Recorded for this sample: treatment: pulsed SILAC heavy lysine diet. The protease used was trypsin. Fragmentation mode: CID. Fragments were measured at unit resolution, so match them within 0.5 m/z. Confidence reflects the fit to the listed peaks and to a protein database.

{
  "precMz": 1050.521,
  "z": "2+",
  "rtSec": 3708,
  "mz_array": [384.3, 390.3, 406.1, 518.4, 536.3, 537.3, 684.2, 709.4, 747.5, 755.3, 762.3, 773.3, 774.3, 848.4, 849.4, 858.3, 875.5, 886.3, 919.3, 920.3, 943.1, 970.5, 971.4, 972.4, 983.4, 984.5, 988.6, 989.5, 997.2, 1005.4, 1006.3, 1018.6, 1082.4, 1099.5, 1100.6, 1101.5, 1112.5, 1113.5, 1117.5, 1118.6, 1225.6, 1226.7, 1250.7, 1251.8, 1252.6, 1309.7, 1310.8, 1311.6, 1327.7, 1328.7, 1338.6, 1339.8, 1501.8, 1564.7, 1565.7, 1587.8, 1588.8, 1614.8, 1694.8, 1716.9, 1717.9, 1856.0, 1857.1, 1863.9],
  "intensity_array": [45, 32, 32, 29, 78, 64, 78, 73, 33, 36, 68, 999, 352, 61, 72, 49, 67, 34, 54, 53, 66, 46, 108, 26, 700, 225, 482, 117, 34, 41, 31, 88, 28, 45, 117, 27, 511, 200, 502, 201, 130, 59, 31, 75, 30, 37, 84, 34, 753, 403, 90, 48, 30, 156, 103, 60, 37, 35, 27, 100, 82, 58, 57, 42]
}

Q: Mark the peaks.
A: y6 773.3; b12 1327.7; y8 983.4; y9 1112.5; b10 1117.5; b9 988.6; b12+i 1328.7; y6+i 774.3; y8+i 984.5; b10+i 1118.6; y9+i 1113.5; y13 1564.7; y10 1225.6; b9+i 989.5; b10-NH3 1100.6; b9-NH3 971.4; y13+i 1565.7; b15 1716.9; y11 1338.6; b12-NH3 1310.8; b15+i 1717.9; b5 536.3; b7 762.3; b8 875.5; y16²⁺ 943.1; b14 1587.8; y10+i 1226.7; b8-NH3 858.3; y11+i 1339.8; b9-H2O 970.5; b10-H2O 1099.5; y3 384.3; b16 1863.9; b14+i 1588.8; b12-H2O 1309.7; y6-H2O 755.3; b12-NH3+i 1311.6; y7 886.3; b4-NH3 390.3; b5-H2O 518.4; b10-NH3+i 1101.5; b9-NH3+i 972.4

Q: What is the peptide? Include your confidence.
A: TNGK[Label:13C(6)]EPELLEPIPYEFM[Oxidation]A
Reliability: firm, 99%
Alternatives: none found